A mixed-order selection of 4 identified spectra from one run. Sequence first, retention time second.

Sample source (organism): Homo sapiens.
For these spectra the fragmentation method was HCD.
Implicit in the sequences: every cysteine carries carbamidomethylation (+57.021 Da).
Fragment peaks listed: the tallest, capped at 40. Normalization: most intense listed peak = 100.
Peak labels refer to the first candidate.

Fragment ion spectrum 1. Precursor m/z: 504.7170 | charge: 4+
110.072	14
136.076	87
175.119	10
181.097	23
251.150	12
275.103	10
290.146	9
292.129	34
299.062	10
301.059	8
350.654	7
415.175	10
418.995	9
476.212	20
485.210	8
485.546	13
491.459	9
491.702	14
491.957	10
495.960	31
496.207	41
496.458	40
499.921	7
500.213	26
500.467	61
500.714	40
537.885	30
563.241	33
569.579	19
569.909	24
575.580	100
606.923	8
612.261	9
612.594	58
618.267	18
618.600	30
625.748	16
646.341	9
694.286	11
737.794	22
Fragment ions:
- y1, 175.12
- y2, 290.15
- y4, 476.21
- y5, 563.24
- y6++, 350.65
- y7++, 415.18
- y10++, 625.75
- y11++, 694.29
- y12++, 737.79
- y13+++, 537.89
- y14+++, 575.58
- y15+++, 618.27
- b2, 292.13
- b11+++, 485.21
- b2-NH3, 275.10
- precursor-H2O++++, 500.21
- int(LH), 251.15
- imm H, 110.07
- imm Y, 136.08
- b11+++ iso1, 485.55
- precursor-H2O++++ iso1, 500.47
- precursor-H2O++++ iso2, 500.71
- y15+++ iso1, 618.60
Sequence: YQLHSHYEEEHSGEDR, confident
Eluted at 23.6 min

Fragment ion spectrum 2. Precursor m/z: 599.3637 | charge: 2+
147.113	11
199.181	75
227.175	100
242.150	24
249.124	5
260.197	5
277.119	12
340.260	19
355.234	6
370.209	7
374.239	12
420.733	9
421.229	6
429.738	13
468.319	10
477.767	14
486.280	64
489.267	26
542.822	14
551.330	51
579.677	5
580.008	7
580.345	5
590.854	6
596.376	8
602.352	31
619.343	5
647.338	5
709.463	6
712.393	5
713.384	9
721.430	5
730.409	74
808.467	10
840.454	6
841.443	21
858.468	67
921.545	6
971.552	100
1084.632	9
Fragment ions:
- y1, 147.11
- y2, 260.20
- y3, 374.24
- y4, 489.27
- y5, 602.35
- y6, 730.41
- y7, 858.47
- y7++, 429.74
- y8, 971.55
- y8++, 486.28
- y9, 1084.63
- y9++, 542.82
- b2, 227.18
- b3, 340.26
- b4, 468.32
- b5, 596.38
- b6, 709.46
- y6-H2O, 712.39
- y6-NH3, 713.38
- y7-H2O, 840.45
- y7-NH3, 841.44
- y7-H2O++, 420.73
- y7-NH3++, 421.23
- y8-NH3++, 477.77
- a2, 199.18
- precursor-NH3++, 590.85
- int(LQ), 242.15
- int(LLQ), 355.23
- int(LQQ), 370.21
Sequence: LLLQQIDNIK, confident
Eluted at 49.7 min

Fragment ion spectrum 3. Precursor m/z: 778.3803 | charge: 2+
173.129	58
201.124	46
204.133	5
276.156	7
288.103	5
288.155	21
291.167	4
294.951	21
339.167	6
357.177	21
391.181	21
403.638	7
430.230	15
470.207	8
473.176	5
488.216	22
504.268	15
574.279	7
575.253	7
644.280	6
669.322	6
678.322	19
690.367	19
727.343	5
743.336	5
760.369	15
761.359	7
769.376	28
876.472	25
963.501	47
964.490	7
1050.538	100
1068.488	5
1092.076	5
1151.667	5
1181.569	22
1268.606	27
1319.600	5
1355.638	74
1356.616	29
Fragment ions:
- y2, 276.16
- y3, 391.18
- y4, 504.27
- y6, 690.37
- y8, 876.47
- y9, 963.50
- y10, 1050.54
- y11, 1181.57
- y12, 1268.61
- y13, 1355.64
- y13++, 678.32
- b2, 201.12
- b3, 288.16
- y7-NH3, 760.37
- y13-H2O++, 669.32
- b4-H2O, 357.18
- b5-H2O, 488.22
- b6-H2O, 575.25
- a2, 173.13
- precursor-H2O++, 769.38
Sequence: SISSMSSVSSVLDEK, confident
Eluted at 46.1 min

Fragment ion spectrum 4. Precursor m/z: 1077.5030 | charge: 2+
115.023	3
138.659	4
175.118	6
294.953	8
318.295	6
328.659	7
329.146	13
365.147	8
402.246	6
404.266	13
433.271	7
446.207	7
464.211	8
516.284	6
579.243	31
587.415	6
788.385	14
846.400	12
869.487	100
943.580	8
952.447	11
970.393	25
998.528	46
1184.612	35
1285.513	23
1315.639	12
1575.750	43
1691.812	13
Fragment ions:
- y1, 175.12
- y4, 402.25
- y8, 869.49
- y9, 998.53
- y10, 1184.61
- y11, 1315.64
- y13, 1575.75
- y13++, 788.39
- y17++, 952.45
- b4, 365.15
- b5, 464.21
- b6, 579.24
- b9, 970.39
- b11, 1285.51
- b5-H2O, 446.21
- int(GGVD), 329.15
Sequence: SYGGVDPYMWEPQELGAVR, confident
Eluted at 57.1 min